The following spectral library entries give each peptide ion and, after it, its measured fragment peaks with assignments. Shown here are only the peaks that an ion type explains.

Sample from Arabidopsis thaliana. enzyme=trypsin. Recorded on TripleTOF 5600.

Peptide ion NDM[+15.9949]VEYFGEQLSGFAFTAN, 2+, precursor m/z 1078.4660
305.144 / 27 y3
377.112 / 9 b3
452.214 / 21 y4
476.177 / 8 b4
523.253 / 26 y5
605.222 / 29 b5
727.339 / 18 y7
750.286 / 6 b6-H2O
768.286 / 36 b6
814.384 / 25 y8
915.353 / 35 b7
927.461 / 14 y9
972.375 / 6 b8
1038.483 / 10 y10-NH3
1055.520 / 17 y10
1069.459 / 15 prec-H2O(2+)
1101.414 / 17 b9
1184.539 / 7 y11
1229.477 / 21 b10
1241.570 / 31 y12
1342.556 / 26 b11
1388.627 / 20 y13
1429.596 / 18 b12
1486.604 / 9 b13
1551.737 / 13 y14
1616.668 / 6 b14-NH3
1633.702 / 33 b14
1680.772 / 11 y15
1704.743 / 34 b15
1851.796 / 30 b16
1952.832 / 8 b17
2005.870 / 19 b18-H2O
2155.936 / 100 prec
Confidence: 99%

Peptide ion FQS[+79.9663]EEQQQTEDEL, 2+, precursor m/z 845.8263
243.131 / 45 y2-H2O
245.075 / 76 ED internal
346.121 / 31 TED internal
376.168 / 29 y3
474.193 / 48 b4-H3PO4
475.168 / 32 TEDE internal
505.220 / 31 y4
588.251 / 22 y5-H2O
603.233 / 59 b5-H3PO4
606.265 / 86 y5
701.208 / 43 b5
716.308 / 21 y6-H2O
731.294 / 78 b6-H3PO4
734.324 / 53 y6
796.849 / 22 prec-H3PO4(2+)
829.283 / 54 b6
836.820 / 39 prec-H2O(2+)
859.352 / 74 b7-H3PO4
862.367 / 63 y7
957.333 / 52 b7
987.412 / 66 b8-H3PO4
990.431 / 43 y8
1085.393 / 100 b8
1088.458 / 22 b9-H3PO4
1186.431 / 30 b9
1217.504 / 25 b10-H3PO4
1315.489 / 46 b10
1430.517 / 38 b11
Confidence: 98%

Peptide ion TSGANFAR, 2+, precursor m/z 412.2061
120.081 / 15 F immonium
145.059 / 9 SG internal
161.092 / 21 a2
175.121 / 10 y1
189.087 / 7 b2
228.100 / 9 b3-H2O
229.131 / 9 y2-NH3
246.158 / 12 y2
333.157 / 7 ANF internal
393.224 / 12 y3
403.206 / 5 prec-H2O(2+)
490.241 / 10 y4-NH3
507.268 / 28 y4
561.226 / 2 b6-NH3
561.278 / 4 y5-NH3
578.301 / 21 y5
635.326 / 100 y6
704.345 / 5 y7-H2O
722.359 / 43 y7
Confidence: 99%

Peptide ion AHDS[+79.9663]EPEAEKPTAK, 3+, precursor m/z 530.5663
110.073 / 47 H immonium
129.102 / 48 y1-H2O
130.085 / 13 y1-NH3
147.111 / 13 y1
181.106 / 13 a2
209.102 / 59 b2
218.148 / 26 y2
253.092 / 21 HD internal
319.196 / 17 y3
324.128 / 17 b3
393.147 / 21 b4-H3PO4
398.233 / 34 y4-H2O
416.255 / 83 y4
497.905 / 17 prec-H3PO4(3+)
522.198 / 100 b5-H3PO4
544.356 / 13 y5
620.172 / 17 b5
691.309 / 13 y12(2+)
744.419 / 42 y7
846.271 / 13 b7
855.446 / 11 y8-H2O
873.458 / 17 y8
970.514 / 25 y9
Confidence: 99%